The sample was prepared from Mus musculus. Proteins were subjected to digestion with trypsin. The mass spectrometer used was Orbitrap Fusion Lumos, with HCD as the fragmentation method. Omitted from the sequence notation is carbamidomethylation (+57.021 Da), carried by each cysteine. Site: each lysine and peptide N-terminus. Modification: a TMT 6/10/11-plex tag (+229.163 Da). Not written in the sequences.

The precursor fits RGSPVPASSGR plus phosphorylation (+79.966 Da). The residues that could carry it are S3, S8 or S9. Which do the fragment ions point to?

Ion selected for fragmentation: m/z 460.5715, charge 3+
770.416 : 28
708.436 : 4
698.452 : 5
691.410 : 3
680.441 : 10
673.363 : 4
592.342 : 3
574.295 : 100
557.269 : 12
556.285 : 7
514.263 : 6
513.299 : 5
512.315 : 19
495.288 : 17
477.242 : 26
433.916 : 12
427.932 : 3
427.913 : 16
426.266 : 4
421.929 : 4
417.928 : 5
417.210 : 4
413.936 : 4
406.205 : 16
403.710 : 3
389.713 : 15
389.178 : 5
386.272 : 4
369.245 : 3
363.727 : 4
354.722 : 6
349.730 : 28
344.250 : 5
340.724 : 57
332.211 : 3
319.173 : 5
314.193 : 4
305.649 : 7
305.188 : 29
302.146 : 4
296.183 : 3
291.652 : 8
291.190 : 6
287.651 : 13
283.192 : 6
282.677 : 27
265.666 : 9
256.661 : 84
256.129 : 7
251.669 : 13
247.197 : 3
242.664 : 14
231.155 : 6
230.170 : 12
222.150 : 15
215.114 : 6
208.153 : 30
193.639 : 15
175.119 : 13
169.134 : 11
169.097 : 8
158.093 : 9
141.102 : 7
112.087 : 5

The modification resides on S3; written in full, RGS[Phospho]PVPASSGR. The site that agrees with y5 at 477.242, y6 at 574.295 and y8 at 770.416 is S3 and not S8. A fit to y5 at 477.242, y6 at 574.295 and y8 at 770.416 is obtained with S3 and not with S9.

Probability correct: 99%
Peak labels: 175.119 [y1 +R]; 319.173 [y3 +SG]; 406.205 [y4 +S]; 477.242 [y5 +A]; 574.295 [y6 +P]; 287.651 [y6^2]; 673.363 [y7 +V]; 770.416 [y8 +P]; 386.272 [b1 +R]; 193.639 [b1^2]; 222.150 [b2^2 +G]; 305.649 [b3^2 +S[Phospho]]; 403.710 [b5^2 +PV]; 158.093 [y1-NH3]; 215.114 [y2-NH3]; 302.146 [y3-NH3]; 389.178 [y4-NH3]; 556.285 [y6-H2O]; 557.269 [y6-NH3]; 426.266 [b2-NH3]; 512.315 [b3-H3PO4]; 256.661 [b3-H3PO4^2]; 305.188 [b4-H3PO4^2]; 708.436 [b5-H3PO4]; 354.722 [b5-H3PO4^2]; 427.913 [parent-H3PO4^3]; 141.102 [internal-PA-CO]; 169.097 [internal-PA]; 256.129 [internal-PAS]; 112.087 [imm R-NH3]; 230.170 [intact tag]